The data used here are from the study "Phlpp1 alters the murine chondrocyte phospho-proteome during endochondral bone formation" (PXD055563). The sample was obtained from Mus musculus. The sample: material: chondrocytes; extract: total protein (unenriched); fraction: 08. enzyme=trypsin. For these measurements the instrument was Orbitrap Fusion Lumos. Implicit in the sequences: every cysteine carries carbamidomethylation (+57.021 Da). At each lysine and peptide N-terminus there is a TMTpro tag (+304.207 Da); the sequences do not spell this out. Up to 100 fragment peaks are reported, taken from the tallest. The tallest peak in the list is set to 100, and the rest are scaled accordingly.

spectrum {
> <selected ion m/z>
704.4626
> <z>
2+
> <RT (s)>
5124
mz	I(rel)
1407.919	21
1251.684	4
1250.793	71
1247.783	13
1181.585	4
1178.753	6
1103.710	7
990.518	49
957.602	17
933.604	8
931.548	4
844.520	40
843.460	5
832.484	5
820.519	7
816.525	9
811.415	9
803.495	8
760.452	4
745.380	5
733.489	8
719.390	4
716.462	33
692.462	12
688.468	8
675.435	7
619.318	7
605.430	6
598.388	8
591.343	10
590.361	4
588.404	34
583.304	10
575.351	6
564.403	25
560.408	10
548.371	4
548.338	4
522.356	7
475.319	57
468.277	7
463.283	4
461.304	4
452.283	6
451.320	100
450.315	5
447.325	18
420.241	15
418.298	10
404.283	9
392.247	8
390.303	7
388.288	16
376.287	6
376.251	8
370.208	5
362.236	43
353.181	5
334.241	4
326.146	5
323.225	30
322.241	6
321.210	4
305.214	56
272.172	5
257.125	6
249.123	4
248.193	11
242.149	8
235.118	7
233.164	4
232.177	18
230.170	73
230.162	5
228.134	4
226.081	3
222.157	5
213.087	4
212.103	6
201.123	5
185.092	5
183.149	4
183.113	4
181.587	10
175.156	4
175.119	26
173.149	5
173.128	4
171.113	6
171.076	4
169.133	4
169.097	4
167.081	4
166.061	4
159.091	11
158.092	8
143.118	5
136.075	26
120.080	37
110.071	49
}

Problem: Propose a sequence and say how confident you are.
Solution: GLLQQIK
Assignment confidence: 0.99
Lower-ranked matches: none found

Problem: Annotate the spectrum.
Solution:
whole tag 305.214
a1 334.241
b1 362.236
int(LQQ) 370.208
a2 447.325
y1 451.320
b2 475.319
a3 560.408
y2 564.403
b3 588.404
y3-NH3 675.435
a4 688.468
y3 692.462
b4 716.462
y4-NH3 803.495
a5 816.525
y4 820.519
b5 844.520
y5 933.604
b6 957.602
p 1407.919

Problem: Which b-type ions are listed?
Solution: b1, b2, b3, b4, b5 and b6.

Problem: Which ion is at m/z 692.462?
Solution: At m/z 692.462: y3, corresponding to the last 3 residues (QIK), charge 1+.

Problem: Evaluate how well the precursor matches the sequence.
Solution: Computed m/z 704.4626, giving 0.0 ppm error.

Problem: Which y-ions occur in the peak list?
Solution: y1, y2, y3, y4 and y5.